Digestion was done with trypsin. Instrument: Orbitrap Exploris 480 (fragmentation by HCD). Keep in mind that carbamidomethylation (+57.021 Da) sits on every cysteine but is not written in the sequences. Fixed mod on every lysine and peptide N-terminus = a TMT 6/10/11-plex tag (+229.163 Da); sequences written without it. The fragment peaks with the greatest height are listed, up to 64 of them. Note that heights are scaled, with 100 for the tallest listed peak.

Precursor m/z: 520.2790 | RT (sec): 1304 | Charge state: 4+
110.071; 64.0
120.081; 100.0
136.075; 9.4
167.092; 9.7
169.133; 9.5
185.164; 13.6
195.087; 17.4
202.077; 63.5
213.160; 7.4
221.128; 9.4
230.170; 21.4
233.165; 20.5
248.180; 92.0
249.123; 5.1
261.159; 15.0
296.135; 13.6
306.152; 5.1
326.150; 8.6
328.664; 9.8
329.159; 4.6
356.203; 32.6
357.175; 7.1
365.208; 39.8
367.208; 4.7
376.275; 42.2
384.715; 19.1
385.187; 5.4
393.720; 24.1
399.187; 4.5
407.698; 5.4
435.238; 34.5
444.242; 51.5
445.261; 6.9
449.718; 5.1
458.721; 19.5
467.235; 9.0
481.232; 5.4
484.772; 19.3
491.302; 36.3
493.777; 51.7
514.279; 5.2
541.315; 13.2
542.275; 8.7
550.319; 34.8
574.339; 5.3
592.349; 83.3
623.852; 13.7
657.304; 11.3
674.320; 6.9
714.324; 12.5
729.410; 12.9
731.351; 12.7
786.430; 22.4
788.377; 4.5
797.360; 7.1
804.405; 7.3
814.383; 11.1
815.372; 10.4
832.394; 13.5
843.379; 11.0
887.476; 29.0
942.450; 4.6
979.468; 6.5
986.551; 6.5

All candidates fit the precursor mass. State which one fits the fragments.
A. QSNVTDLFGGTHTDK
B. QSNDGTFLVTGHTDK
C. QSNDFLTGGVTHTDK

B, which is QSNDGTFLVTGHTDK. Matching b and y ions: 8 for A, 17 for B and 9 for C.

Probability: 99%
Peak assignments: 110.07 (H immonium); 120.08 (F immonium); 167.09 (GH-CO internal); 185.16 (LV-CO internal); 195.09 (GH internal); 213.16 (LV internal); 221.13 (TF-CO internal); 230.17 (tag ion); 233.17 (FL-CO internal); 249.12 (TF internal); 261.16 (FL internal); 296.14 (TGH internal); 356.20 (y4-H2O(2+)); 365.21 (y4(2+)); 376.28 (y1); 384.72 (y5-H2O(2+)); 393.72 (y5(2+)); 435.24 (y6-H2O(2+)); 444.24 (y6(2+)); 445.26 (b2); 484.77 (y7-H2O(2+)); 491.30 (y2); 493.78 (y7(2+)); 541.32 (y8-H2O(2+)); 542.28 (b3-NH3); 550.32 (y8(2+)); 574.34 (y3-H2O); 592.35 (y3); 623.85 (y9(2+)); 657.30 (b4-NH3); 714.32 (b5-NH3); 729.41 (y4); 731.35 (b5); 786.43 (y5); 804.41 (a6); 814.38 (b6-H2O); 815.37 (b6-NH3); 832.39 (b6); 887.48 (y6); 979.47 (b7); 986.55 (y7)